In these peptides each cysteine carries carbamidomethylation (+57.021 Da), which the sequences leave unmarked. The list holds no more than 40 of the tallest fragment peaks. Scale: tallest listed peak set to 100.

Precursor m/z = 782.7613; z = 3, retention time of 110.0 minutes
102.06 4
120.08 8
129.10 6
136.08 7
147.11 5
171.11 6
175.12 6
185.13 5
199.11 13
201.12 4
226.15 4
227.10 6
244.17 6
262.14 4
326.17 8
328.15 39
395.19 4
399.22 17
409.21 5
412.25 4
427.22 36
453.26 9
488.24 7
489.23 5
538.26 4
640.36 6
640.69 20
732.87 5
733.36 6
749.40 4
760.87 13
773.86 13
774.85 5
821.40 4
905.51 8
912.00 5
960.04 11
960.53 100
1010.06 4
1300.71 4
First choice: TPEVPPAQ[+0.9840]PKPGVAAPPEVAPAPK
Confidence in the match: 0.90
Modified residues: deamidation on Q8 | Precursor error: -0.4 ppm | Backbone bonds with an ion: 9 of 23 | Protein's organism: Homo sapiens | Observed mass: 2345.262 Da | Order not fixed by the main ion series: T1-P2, P6-Q8, P9-A15, P16-A20, P21-A22
Labelled peaks: 960.53 -> y20++ | 328.15 -> b3+ | 427.22 -> b4+ | 399.22 -> a4+ | 199.11 -> b2+ | 453.26 -> y9++ | 905.51 -> y9+ | 326.17 -> int(PEV) | 129.10 -> y1-H2O+ | 171.11 -> a2+ | 244.17 -> y2+ | 227.10 -> int(PE) | 147.11 -> y1+ | 409.21 -> b4-H2O+ | 912.00 -> y19++ | 1010.06 -> y21++ | 412.25 -> y4+ | 102.06 -> imm(E) | 821.40 -> b8+ | 226.15 -> y2-H2O+ | 395.19 -> int(PPAQ[+0.9840])

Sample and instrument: The sample was prepared from Homo sapiens. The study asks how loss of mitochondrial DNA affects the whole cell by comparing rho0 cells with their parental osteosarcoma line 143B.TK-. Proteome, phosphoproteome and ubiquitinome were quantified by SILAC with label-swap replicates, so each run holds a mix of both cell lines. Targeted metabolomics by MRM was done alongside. Experimental condition: material: cells; strain: 143B.TK- and its rho0 derivative (mixed); method: SILAC labelling, Q Exactive; silac mix: rho0 cells versus parental 143B.TK- cells. Digestion protease: trypsin. The peptide ions were fragmented by HCD.